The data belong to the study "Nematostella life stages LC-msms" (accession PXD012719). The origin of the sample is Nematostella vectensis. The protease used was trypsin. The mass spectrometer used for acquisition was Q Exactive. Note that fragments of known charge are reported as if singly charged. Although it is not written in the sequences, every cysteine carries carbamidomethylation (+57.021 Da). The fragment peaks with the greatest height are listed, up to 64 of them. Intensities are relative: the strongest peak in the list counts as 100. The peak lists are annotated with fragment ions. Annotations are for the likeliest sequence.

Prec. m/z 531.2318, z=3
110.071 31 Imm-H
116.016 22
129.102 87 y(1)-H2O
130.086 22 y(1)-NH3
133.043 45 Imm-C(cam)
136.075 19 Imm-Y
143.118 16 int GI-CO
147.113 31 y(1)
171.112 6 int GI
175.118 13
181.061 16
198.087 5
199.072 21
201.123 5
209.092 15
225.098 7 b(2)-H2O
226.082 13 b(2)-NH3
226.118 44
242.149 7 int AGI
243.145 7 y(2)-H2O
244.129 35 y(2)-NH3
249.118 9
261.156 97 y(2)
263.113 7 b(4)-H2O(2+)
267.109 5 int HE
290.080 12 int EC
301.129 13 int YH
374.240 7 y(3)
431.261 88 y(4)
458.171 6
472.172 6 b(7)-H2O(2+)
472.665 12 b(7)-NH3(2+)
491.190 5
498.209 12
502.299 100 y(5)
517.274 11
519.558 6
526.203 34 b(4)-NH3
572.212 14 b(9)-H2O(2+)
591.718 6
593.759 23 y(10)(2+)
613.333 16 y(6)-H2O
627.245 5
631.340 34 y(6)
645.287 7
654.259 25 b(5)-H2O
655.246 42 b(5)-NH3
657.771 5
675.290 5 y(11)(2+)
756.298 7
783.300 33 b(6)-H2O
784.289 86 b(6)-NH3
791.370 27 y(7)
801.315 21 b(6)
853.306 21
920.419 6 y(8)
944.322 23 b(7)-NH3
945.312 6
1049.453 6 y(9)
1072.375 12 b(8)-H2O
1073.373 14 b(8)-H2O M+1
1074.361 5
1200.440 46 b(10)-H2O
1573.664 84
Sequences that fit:
- QNYHEECEAGINK, probability 99%
Modifications: only the fixed ones; Elemental formula: C65H98N20O25S; Monoisotopic mass: 1590.6733 Da; Error: +0.2 ppm; Explained intensity: 77%; Cleavages seen: 11 of 12; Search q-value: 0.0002; Neutral mass: 1590.674 Da; Order not shown by the fragments: Q1-N2